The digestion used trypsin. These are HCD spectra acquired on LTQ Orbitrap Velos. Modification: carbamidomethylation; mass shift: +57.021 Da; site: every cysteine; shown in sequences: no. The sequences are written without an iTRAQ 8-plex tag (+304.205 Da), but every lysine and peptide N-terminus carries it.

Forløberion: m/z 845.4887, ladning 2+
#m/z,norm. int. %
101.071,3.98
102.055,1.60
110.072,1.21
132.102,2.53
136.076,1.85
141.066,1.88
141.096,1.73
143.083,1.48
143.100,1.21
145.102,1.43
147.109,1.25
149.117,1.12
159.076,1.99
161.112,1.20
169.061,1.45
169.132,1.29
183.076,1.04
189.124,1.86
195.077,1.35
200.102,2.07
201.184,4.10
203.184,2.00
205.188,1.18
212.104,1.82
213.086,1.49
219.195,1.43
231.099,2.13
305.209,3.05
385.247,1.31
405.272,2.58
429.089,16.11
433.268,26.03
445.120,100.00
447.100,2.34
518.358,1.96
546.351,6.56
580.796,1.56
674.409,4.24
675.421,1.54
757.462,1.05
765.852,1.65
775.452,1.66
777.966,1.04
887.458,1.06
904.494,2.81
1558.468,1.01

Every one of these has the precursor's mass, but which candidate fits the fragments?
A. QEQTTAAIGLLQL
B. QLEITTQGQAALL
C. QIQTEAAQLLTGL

C, peptide QIQTEAAQLLTGL. b and y ions matched to peaks: 2 for A, 4 for B and 7 for C.

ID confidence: 99%
Annotated peaks:
- 433.268: b1
- 546.351: b2
- 674.409: b3
- 101.071: imm. Q
- 305.209: whole tag
- 904.494: b5
- 405.272: a1
- 132.102: y1
- 518.358: a2
- 189.124: y2
- 775.452: b4
- 102.055: imm. E
- 675.421: b3 iso1
- 385.247: y4-H2O
- 887.458: b5-NH3
- 757.462: b4-H2O